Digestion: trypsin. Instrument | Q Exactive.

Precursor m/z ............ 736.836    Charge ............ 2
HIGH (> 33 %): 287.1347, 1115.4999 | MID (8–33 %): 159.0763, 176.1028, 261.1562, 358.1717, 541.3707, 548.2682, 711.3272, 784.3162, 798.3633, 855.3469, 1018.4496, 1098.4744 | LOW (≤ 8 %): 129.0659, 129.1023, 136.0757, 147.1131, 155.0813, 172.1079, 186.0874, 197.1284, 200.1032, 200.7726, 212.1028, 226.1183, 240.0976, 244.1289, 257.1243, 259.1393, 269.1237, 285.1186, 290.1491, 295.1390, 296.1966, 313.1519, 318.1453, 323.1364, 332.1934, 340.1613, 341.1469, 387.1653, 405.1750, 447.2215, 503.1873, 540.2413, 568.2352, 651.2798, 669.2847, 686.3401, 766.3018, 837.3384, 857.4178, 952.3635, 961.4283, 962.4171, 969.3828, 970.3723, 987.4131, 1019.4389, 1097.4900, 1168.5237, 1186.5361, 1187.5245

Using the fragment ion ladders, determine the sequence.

The uncharged mass of the precursor at m/z 736.836 (2+) is 1471.657 Da.

From the C-terminus, the y series, with water plus one proton (19.018) as its origin:
y1 147.1131: +128.0953 = K
y2 261.1562: +114.0431 = N
y3 332.1934: +71.0372 = A
y4 447.2215: +115.0281 = D
y5 548.2682: +101.0467 = T
y6 711.3272: +163.0590 = Y
y7 798.3633: +87.0361 = S
y8 961.4283: +163.0650 = Y
y9 1018.4496: +57.0213 = G
y10 1115.4999: +97.0503 = P
y11 1186.5361: +71.0362 = A
What remains between the final y ion and the whole peptide (MH+)? 286.13 = a gap (residues unknown)

The b series goes from the N-terminus, and its starting value is a proton (1.007):
b2 159.0763: +158.0690 = a gap that may be A + S, or G + T (this step gives no order)
b3 287.1347: +128.0584 = Q
b4 358.1717: +71.0370 = A

Reading, N- to C-terminus: (158.0690 Da)QAPGYSYTDANK (unresolved stretches are given as masses).

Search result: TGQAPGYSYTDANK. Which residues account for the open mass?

Gap 158.0690 -> TG (158.069)
Calculated mass 1471.658 Da; observed 1471.657 Da.

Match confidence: 0.99
Ions assigned:
mz,ion
147.1131,y1 +K
261.1562,y2 +N
332.1934,y3 +A
447.2215,y4 +D
548.2682,y5 +T
711.3272,y6 +Y
798.3633,y7 +S
961.4283,y8 +Y
1018.4496,y9 +G
1115.4999,y10 +P
1186.5361,y11 +A
159.0763,b2 +TG
287.1347,b3 +Q
358.1717,b4 +A
129.1023,y1-H2O
244.1289,y2-NH3
1097.4900,y10-H2O
1098.4744,y10-NH3
1168.5237,y11-H2O
269.1237,b3-H2O
340.1613,b4-H2O
341.1469,b4-NH3
259.1393,a3
155.0813,int(PG)
172.1079,int(QA-CO)
186.0874,int(GQ)
200.1032,int(QA)
226.1183,int(APG)
257.1243,int(GQA)
318.1453,int(PGY)
405.1750,int(PGYS)
669.2847,int(PGYSYT)
136.0757,immonium Y